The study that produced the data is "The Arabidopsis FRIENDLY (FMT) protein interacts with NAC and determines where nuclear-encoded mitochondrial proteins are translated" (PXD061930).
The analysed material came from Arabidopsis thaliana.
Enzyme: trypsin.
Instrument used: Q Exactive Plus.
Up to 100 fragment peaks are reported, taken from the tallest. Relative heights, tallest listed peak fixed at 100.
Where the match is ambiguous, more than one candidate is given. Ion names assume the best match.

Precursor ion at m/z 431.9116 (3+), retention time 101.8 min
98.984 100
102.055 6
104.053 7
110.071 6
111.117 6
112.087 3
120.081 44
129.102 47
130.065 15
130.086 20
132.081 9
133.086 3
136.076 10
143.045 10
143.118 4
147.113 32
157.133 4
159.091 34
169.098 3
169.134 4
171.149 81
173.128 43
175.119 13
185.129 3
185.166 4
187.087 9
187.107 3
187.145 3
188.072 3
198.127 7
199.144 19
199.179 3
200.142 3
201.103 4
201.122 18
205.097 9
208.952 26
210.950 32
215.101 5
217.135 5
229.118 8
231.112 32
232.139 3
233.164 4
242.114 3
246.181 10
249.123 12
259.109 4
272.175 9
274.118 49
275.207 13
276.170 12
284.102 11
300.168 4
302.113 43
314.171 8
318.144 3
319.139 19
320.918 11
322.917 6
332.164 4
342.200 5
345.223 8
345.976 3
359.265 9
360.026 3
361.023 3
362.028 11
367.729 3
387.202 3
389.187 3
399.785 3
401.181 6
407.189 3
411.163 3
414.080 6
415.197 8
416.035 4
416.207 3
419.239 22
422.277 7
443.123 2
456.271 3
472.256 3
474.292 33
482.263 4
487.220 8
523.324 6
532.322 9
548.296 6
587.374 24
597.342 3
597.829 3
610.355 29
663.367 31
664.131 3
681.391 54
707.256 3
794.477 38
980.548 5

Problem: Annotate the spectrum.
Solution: 147.113 (y1); 275.207 (y2); 422.277 (y3); 523.324 (y4); 610.355 (y5); 681.391 (y6); 794.477 (y7); 980.548 (y8); 548.296 (y9++); 597.829 (y10++); 199.144 (b2); 314.171 (b3); 129.102 (y1-H2O); 130.086 (y1-NH3); 482.263 (y8-NH3++); 171.149 (a2); 401.181 (internal-VDW); 407.189 (internal-ASTF); 415.197 (internal-DWL); 120.081 (Imm-F); 159.091 (Imm-W)

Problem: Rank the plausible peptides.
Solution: VVDWLASTFKK
Confidence: very strong, 99%

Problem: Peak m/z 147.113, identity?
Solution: m/z 147.113 is identified as y1, representing the last residue (K), charge 1+.

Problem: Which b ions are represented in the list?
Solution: b2 and b3.